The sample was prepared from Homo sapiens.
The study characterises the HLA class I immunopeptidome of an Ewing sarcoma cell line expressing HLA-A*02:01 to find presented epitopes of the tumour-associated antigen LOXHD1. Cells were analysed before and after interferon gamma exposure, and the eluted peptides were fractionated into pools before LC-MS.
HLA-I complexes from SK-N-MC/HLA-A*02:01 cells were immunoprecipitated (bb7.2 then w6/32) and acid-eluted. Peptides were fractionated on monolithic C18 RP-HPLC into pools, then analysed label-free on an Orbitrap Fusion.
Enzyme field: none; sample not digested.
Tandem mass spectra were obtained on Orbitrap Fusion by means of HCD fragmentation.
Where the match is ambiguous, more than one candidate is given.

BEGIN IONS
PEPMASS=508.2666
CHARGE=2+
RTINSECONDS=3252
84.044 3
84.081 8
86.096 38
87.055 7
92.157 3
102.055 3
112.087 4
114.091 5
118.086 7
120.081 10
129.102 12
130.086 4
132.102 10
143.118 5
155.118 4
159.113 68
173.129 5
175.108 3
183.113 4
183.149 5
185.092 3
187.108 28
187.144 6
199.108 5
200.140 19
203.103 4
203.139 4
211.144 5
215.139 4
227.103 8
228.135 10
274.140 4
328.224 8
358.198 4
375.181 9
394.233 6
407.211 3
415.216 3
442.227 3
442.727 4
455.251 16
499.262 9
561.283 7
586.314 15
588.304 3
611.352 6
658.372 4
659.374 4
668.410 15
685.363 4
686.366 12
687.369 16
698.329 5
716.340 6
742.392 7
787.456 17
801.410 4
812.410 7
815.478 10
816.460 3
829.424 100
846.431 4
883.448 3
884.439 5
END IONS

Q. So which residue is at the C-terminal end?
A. Residue: leucine or isoleucine (L/I).

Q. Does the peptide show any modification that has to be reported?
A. Nope.

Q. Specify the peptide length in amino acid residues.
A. 9 amino acid residues.

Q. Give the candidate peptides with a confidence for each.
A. SVSMRPPEI
P(correct): 99%

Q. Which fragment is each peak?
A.
  84.044 E-H2O immonium
  86.096 L/I immonium
  102.055 E immonium
  112.087 R-NH3 immonium
  114.091 y1-H2O
  132.102 y1
  159.113 a2
  187.108 b2
  199.108 int(PE-CO)
  227.103 int(PE)
  274.140 b3
  358.198 y3
  375.181 int(SMR)
  415.216 y7++
  455.251 y4
  499.262 precursor-H2O++
  561.283 b5
  611.352 y5
  742.392 y6
  829.424 y7
  884.439 b8

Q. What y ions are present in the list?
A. y1, y3, y4, y5, y6 and y7.